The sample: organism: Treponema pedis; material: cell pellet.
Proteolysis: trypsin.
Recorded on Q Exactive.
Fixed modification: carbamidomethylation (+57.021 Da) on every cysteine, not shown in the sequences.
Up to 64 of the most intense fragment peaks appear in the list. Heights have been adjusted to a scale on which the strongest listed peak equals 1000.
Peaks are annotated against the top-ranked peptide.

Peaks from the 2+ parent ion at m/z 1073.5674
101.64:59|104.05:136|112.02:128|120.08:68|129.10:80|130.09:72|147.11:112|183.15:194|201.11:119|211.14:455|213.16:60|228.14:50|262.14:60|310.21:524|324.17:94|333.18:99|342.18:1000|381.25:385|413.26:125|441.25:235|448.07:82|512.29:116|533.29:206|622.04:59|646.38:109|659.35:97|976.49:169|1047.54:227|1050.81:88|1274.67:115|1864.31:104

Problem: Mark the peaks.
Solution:
104.05  immonium M
120.08  immonium F
129.10  y1-18
130.09  y1-17
147.11  y1
183.15  int. PL-28
201.11  a2
211.14  int. PL
213.16  int. LV
228.14  int. NL
262.14  y2
310.21  int. PLV
324.17  b3-18
333.18  y3
342.18  b3
381.25  int. PLVA
413.26  a4
441.25  b4
512.29  b5
533.29  y5
646.38  y6
659.35  b6
976.49  y9
1047.54  y10
1274.67  y12

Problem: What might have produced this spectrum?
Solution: MPLVAFNVNLATNDLSIADK 99%

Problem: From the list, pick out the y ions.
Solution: y1, y2, y3, y5, y6, y9, y10 and y12.

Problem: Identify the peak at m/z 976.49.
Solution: The peak at m/z 976.49 is assigned to y9, which represents the last 9 residues (TNDLSIADK), charge 1+.

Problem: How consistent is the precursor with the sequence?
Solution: The expected m/z is 1073.5643, making the error +2.9 ppm.